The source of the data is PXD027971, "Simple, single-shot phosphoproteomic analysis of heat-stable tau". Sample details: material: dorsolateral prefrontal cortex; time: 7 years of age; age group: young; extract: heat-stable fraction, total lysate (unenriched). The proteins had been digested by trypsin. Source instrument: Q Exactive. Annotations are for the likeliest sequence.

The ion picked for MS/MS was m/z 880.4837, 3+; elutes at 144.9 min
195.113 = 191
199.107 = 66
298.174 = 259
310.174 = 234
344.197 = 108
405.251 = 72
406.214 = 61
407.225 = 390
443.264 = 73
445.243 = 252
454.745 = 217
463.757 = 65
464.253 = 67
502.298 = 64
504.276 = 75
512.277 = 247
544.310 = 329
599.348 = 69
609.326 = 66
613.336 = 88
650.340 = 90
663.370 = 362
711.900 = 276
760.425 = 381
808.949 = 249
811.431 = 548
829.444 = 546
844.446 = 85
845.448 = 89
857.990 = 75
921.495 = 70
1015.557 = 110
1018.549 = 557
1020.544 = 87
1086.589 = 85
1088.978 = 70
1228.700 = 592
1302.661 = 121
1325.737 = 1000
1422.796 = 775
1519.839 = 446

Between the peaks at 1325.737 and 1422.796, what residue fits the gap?
The gap equals 97.059 and corresponds to proline (P), which has a residue mass of 97.053.

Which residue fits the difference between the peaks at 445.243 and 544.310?
The gap amounts to 99.067; the matching residue is valine (V) at residue mass 99.068.

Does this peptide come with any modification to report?
None to report.

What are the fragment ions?
y6 (650.340) | y9 +SAL (921.495) | y10 +P (1018.549) | y13 +PPL (1325.737) | y13^2 (663.370) | y14 +P (1422.796) | y14^2 (711.900) | y15 +P (1519.839) | y15^2 (760.425) | y16^2 +P (808.949) | b2 +TP (199.107) | b3 +V (298.174) | b4 +F (445.243) | b5 +V (544.310) | b8 +SPT (829.444) | b6-H2O (613.336) | b8-H2O (811.431) | int(PP) (195.113) | int(PVF) (344.197) | int(PPPL) (405.251) | int(PVFV) (443.264) | int(PPPPL) (502.298) | int(PPPPPL) (599.348)

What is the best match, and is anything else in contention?
TPVFVSPTPPPPPPPLPSALSTSSLR (highly likely)